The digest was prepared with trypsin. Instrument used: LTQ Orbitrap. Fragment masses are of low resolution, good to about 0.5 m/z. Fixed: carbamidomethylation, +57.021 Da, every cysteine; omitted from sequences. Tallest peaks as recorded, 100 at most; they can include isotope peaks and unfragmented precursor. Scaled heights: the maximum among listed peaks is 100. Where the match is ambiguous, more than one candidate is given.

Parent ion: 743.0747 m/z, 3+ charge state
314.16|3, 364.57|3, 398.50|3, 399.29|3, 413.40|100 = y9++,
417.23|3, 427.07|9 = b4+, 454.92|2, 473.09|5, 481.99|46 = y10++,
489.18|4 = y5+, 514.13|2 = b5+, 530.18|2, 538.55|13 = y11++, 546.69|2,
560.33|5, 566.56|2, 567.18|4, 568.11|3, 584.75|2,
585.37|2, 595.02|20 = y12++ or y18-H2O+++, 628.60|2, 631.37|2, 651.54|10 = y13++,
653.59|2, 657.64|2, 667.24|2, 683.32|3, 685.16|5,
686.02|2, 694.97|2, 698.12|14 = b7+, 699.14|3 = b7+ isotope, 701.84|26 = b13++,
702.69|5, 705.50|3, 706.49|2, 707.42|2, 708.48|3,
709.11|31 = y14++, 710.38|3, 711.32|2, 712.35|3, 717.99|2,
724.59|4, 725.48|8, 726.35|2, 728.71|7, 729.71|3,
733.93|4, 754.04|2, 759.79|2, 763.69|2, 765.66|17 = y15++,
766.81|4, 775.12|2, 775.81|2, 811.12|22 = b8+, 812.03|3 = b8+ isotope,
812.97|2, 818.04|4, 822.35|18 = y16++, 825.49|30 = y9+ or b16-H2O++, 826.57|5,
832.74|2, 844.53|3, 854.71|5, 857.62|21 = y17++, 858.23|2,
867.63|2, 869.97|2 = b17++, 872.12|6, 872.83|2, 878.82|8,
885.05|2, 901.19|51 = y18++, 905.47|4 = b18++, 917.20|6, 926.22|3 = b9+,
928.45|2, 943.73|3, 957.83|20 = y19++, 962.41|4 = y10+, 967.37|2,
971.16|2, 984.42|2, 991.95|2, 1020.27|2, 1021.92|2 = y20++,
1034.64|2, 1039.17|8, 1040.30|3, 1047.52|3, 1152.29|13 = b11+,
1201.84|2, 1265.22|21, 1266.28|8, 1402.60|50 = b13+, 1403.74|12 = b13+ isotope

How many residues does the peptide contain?
Residues: 22.

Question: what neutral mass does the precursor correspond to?
M = (m/z − 1.00728) × 3 = 2226.202 Da.

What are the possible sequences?
[Acetyl]-AAEISALLDLLLHPPAAAAGDR
Confidence in the match: 99%

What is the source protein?
Auxin transport protein BIG (BIG, A0A3R5SQC7), residues 2 to 23.